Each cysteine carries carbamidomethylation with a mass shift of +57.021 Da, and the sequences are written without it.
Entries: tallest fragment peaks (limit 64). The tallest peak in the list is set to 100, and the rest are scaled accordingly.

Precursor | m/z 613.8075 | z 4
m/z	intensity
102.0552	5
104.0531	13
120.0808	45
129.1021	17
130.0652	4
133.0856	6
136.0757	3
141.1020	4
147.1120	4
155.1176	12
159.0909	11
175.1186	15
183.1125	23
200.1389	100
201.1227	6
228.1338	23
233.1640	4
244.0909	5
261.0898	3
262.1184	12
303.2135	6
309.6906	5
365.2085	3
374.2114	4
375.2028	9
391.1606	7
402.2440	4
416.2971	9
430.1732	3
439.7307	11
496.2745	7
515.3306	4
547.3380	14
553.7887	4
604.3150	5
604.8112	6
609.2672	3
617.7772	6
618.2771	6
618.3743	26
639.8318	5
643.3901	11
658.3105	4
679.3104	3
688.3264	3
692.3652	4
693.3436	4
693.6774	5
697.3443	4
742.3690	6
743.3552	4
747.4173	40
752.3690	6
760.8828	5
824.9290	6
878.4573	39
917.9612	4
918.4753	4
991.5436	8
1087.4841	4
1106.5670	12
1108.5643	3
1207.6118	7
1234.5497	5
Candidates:
* NLFN(+0.98)QWKQNATDIMEAMLKR (confidence 0.55)
* NLFNQ(+0.98)WKQNATDIMEAMLKR (confidence 0.40)
From protein: A-kinase anchor protein 4 (AKAP4, Q5JQC9) | Protein positions: 410-429 | Measured neutral mass: 2451.201 Da
Peak identities (best match):
imm(E)	102.0552
imm(M)	104.0531
imm(F)	120.0808
imm(W)	159.0909
y1	175.1186
a2	200.1389
b2	228.1338
internal-N(+0.98)Q	244.0909
internal-ME	261.0898
y2	303.2135
y5++	309.6906
y6-H2O++	365.2085
y6++	374.2114
b3	375.2028
internal-FN(+0.98)Q	391.1606
y3	416.2971
internal-N(+0.98)QW	430.1732
y7++	439.7307
y8++	496.2745
y4	547.3380
y9++	553.7887
y10++	604.3150
y10++ isotope	604.8112
y5	618.3743
y11++	639.8318
y17+++	693.3436
y17+++ isotope	693.6774
y18+++	742.3690
y6	747.4173
y13-NH3++	752.3690
y13++	760.8828
y14++	824.9290
y7	878.4573
y15++	917.9612
y8	991.5436
y9	1106.5670
y10	1207.6118

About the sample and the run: organism=Homo sapiens. Digested with trypsin. Method used for fragmentation: HCD.